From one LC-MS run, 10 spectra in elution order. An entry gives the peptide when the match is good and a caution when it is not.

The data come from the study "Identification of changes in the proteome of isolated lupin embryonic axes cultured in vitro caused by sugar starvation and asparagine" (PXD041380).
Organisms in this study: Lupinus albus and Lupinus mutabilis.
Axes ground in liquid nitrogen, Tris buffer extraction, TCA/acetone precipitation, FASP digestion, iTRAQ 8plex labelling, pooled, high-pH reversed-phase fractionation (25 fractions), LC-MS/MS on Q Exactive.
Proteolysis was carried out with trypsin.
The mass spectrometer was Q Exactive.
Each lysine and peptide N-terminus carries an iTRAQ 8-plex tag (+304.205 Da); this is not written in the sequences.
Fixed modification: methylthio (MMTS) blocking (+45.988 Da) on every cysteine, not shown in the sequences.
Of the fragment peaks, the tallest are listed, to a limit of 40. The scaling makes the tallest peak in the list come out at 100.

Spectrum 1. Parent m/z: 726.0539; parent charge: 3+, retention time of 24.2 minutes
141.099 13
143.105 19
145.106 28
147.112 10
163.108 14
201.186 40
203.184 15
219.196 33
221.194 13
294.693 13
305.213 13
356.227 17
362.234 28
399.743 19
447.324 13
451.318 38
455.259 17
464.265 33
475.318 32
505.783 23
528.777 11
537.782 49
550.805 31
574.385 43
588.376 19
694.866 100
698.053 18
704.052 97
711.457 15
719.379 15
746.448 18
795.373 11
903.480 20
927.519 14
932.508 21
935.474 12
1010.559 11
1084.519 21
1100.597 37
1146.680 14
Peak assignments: {"451.318": "y(1) +K", "588.376": "y(2) +H", "294.693": "y(2)^2+", "746.448": "y(4) +GT", "932.508": "y(6) +GE", "1100.597": "y(8) +PA", "550.805": "y(8)^2+", "362.234": "b(1) +G", "475.318": "b(2) +I", "574.385": "b(3) +V", "356.227": "b(4)^2+ +H", "399.743": "b(5)^2+ +S", "927.519": "b(6) +E", "464.265": "b(6)^2+", "537.782": "b(7)^2+ +M[Oxidation]", "455.259": "b(6)-18^2+", "1010.559": "b(7)-64", "528.777": "b(7)-18^2+", "447.324": "a(2)", "704.052": "precursor-64^3+", "719.379": "precursor-18^3+", "305.213": "whole tag"}
Matches: {"GIVHSEM[Oxidation]PAGEGTHK picked at isotope +2": "99%"}
Modifications: oxidation on M7 | Chemical formula: C79[13C]14H152N26[15N]2O29S | Monoisotopic mass: 2173.1411 Da | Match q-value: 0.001 | Order taken from the database: P8-A9, G10-E11, G12-T13

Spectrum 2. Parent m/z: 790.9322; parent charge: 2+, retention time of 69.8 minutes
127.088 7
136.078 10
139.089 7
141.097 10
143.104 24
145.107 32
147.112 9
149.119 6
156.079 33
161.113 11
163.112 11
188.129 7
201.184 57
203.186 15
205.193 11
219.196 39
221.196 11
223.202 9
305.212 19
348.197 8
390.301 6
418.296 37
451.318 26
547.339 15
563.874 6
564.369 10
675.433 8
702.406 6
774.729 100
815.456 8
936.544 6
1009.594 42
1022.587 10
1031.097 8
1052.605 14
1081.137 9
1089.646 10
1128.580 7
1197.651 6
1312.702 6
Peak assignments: {"418.296": "b(1) +I", "815.456": "b(5)", "1128.580": "b(8) +PSE", "1312.702": "b(10) +LA", "390.301": "a(1)", "305.212": "whole tag"}
Matches: {"IGPNEPSELAIH": "75%", "none of these": "25%"}

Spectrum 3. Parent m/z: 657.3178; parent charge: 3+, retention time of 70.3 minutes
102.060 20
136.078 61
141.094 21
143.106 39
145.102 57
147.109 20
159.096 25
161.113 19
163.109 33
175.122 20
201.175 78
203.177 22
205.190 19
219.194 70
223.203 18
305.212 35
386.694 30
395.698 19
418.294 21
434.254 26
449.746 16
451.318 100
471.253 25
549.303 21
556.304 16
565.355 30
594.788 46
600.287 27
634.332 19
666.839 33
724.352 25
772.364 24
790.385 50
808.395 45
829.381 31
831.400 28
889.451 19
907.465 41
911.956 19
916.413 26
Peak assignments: none
Matches: not identified

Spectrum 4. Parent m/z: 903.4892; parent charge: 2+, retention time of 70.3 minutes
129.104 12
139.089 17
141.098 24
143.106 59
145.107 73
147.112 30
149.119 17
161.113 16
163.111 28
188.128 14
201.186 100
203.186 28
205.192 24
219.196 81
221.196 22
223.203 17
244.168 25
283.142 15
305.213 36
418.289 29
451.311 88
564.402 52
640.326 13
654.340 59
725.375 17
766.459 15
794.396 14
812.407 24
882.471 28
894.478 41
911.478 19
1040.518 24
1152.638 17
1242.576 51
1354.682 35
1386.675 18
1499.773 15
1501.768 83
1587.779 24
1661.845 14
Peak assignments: {"564.402": "y(2) +IK", "766.459": "y(4) +SD", "1152.638": "y(8)", "654.340": "b(3) +FSD", "725.375": "b(4) +A", "812.407": "b(5) +S", "911.478": "b(6) +V", "1040.518": "b(7) +Q[Deamidated]", "1242.576": "b(9) +SD", "794.396": "b(5)-18", "894.478": "precursor-18^2+", "305.213": "whole tag"}
Matches: {"FSDASVQ[Deamidated]SDIK": "99%"}
Modifications: deamidation on Q7 | Chemical formula: C65[13C]14H128N18[15N]2O27 | Monoisotopic mass: 1804.9668 Da | Mass error: -1.6 ppm | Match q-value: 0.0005 | Order taken from the database: F1-D3, S8-D9, I10-K11

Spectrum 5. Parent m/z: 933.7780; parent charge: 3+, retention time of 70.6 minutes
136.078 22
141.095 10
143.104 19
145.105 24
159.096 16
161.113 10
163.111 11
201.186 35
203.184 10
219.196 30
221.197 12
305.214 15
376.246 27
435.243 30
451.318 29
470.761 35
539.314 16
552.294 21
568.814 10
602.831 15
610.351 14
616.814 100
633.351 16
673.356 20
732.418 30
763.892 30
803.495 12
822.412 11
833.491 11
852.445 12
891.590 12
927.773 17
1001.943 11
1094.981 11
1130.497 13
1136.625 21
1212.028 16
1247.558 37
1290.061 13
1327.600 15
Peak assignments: {"451.318": "y(1) +K", "1001.943": "y(15)^2+", "1094.981": "y(16)^2+ +W", "1130.497": "y(17)^2+ +A", "1212.028": "y(18)^2+ +Y", "376.246": "b(1) +A", "539.314": "b(2) +Y", "610.351": "b(3) +A", "927.773": "precursor-17^3+", "136.078": "imm Y", "305.214": "whole tag"}
Matches: {"AYAWGGNEYGQCGEEPERK picked at isotope +1": "75%", "none of these": "25%"}

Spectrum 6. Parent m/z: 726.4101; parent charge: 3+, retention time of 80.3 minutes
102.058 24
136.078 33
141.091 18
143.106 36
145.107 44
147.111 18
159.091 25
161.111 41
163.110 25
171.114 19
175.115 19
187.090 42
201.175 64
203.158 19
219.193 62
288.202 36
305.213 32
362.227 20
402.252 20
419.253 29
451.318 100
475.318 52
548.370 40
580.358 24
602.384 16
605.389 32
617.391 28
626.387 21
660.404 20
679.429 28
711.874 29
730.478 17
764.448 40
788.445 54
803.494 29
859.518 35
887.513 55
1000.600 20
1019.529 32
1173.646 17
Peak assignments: {"451.318": "y(1) +K", "548.370": "y(2) +P", "605.389": "y(3) +G", "803.494": "y(5) +PT", "402.252": "y(5)^2+", "475.318": "b(2) +GL", "788.445": "b(5) +PSE", "887.513": "b(6) +V", "1000.600": "b(7) +L", "859.518": "a(6)", "305.213": "whole tag"}
Matches: {"GLPSEVLGEEGPTGPK picked at isotope +2": "99%"}
Modifications: only the fixed ones | Chemical formula: C82[13C]14H159N23[15N]2O31 | Monoisotopic mass: 2174.2044 Da | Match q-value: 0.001 | Order taken from the database: G1-L2, P3-E5, G8-G11, P12-T13

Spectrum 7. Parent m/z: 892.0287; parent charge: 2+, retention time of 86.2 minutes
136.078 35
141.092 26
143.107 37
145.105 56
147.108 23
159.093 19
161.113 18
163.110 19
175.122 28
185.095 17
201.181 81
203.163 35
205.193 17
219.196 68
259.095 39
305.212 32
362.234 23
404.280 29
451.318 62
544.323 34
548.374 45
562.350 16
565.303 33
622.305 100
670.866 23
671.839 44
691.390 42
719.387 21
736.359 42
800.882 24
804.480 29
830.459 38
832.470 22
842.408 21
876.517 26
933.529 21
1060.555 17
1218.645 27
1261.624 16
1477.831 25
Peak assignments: {"451.318": "y(1) +K", "362.234": "b(1) +G", "719.387": "b(4) +VEE", "832.470": "b(5) +L", "1218.645": "b(9)", "562.350": "a(3)", "691.390": "a(4)", "804.480": "a(5)", "305.212": "whole tag"}
Matches: {"GVEELTVADIK picked at isotope +1": "85%", "none of these": "15%"}
Modifications: only the fixed ones | Chemical formula: C65[13C]14H136N18[15N]2O25 | Monoisotopic mass: 1781.0396 Da | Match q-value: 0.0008 | Order taken from the database: V2-E4, T6-D9

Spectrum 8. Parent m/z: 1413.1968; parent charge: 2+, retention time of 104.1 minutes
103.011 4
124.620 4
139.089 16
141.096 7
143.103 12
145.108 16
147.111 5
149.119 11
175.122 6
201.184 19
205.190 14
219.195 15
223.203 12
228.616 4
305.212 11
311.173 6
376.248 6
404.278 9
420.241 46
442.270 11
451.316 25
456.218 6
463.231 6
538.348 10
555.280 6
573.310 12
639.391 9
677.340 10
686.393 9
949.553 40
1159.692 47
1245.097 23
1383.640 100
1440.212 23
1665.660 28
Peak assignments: {"451.316": "y(1) +K", "538.348": "y(2) +S", "639.391": "y(3) +T", "949.553": "y(6) +PNV", "1159.692": "y(8) +PL", "442.270": "b(1) +H", "573.310": "b(2) +M", "686.393": "b(3) +I", "1665.660": "b(12)", "305.212": "whole tag"}
Matches: {"HMIEDDCADN[Deamidated]GIPLPNVTSK picked at isotope +1": "85%", "none of these": "15%"}
Modifications: deamidation on N10 | Chemical formula: C105[13C]14H194N30[15N]2O40S3 | Monoisotopic mass: 2823.3703 Da | Order taken from the database: E4-I12, P13-L14, P15-V17

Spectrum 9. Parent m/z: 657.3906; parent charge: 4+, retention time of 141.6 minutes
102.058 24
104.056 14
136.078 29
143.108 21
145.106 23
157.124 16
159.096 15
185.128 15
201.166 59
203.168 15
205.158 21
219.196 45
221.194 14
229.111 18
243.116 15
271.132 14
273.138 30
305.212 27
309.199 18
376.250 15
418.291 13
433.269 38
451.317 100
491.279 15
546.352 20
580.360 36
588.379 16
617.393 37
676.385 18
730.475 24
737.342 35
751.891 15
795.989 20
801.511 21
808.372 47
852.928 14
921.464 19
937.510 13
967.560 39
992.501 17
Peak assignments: {"451.317": "y(1) +K", "580.360": "y(2) +E", "937.510": "y(5) +EDL", "433.269": "b(1) +Q", "546.352": "b(2) +I", "617.393": "b(3) +A", "730.475": "b(4) +L", "801.511": "b(5) +A", "795.989": "b(9)^2+", "967.560": "b(12)^2+ +VED", "305.212": "whole tag"}
Matches: {"QIALAIKDEVEDLEK": "99%"}
Modifications: only the fixed ones | Chemical formula: C96[13C]21H200N27[15N]3O36 | Monoisotopic mass: 2625.5357 Da | Mass error: -0.9 ppm | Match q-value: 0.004 | Specificity: one end was not made by the enzyme | Order taken from the database: I6-E9, E11-D12

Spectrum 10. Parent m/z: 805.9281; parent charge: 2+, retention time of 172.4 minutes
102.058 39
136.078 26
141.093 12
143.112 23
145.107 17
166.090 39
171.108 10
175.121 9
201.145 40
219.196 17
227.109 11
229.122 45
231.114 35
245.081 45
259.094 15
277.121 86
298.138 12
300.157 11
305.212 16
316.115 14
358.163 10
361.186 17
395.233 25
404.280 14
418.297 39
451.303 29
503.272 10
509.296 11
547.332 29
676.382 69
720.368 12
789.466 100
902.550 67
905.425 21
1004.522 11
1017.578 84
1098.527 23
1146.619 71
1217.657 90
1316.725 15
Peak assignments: {"418.297": "b(1) +I", "676.382": "b(3) +EE", "789.466": "b(4) +L", "902.550": "b(5) +L", "1017.578": "b(6) +D", "1146.619": "b(7) +E", "1217.657": "b(8) +A", "1316.725": "b(9) +V", "277.121": "y(2)-18", "259.094": "EE internal", "300.157": "EAV internal", "316.115": "DEA internal", "358.163": "LDE internal", "305.212": "whole tag"}
Matches: {"IEELLDEAVEF": "99%"}
Modifications: only the fixed ones | Chemical formula: C66[13C]7H115N14[15N]O25 | Monoisotopic mass: 1609.8394 Da | Mass error: +1.4 ppm | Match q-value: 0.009 | Specificity: one end was not made by the enzyme | Order taken from the database: E10-F11